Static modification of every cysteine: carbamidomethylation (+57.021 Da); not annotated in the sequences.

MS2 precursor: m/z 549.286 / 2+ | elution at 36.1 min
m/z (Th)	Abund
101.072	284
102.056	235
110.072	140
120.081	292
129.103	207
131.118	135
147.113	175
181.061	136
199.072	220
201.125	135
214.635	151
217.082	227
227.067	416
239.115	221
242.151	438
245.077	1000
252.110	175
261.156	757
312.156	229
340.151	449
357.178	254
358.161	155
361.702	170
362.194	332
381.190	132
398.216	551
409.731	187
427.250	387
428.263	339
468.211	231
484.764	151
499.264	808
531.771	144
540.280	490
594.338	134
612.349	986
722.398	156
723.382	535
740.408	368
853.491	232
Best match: EDLQLTHNK
Estimated probability: 0.99
Share of listed intensity explained: 85%; Protein match: Lumican (LUM, P51884); Position in protein: 140-148; Measured neutral mass: 1096.557 Da; Cleavage: one end was not made by the enzyme
Fragment ions: 101.072 [immonium Q]; 102.056 [a1]; 110.072 [immonium H]; 129.103 [y1-18]; 147.113 [y1]; 217.082 [a2]; 227.067 [b2-18]; 239.115 [int(TH)]; 242.151 [int(LQ)]; 245.077 [b2]; 252.110 [int(HN)]; 261.156 [y2]; 340.151 [b3-18]; 357.178 [int(DLQ)]; 358.161 [b3]; 361.702 [y6-18^2]; 362.194 [y6-17^2]; 381.190 [y3-17]; 398.216 [y3]; 427.250 [y7^2]; 468.211 [b4-18]; 484.764 [y8^2]; 499.264 [y4]; 540.280 [parent-18^2]; 594.338 [y5-18]; 612.349 [y5]; 722.398 [y6-18]; 723.382 [y6-17]; 740.408 [y6]; 853.491 [y7]

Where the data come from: The sample was taken from Homo sapiens. The sample: material: articular cartilage; clinical group: normal (Collins grade 0-1); treatment: no treatment; time: 21 days culture; medium: low-glucose phenol red-free DMEM. The peptides result from digestion with trypsin. Instrument used: Q Exactive HF-X. Fragmentation used: HCD.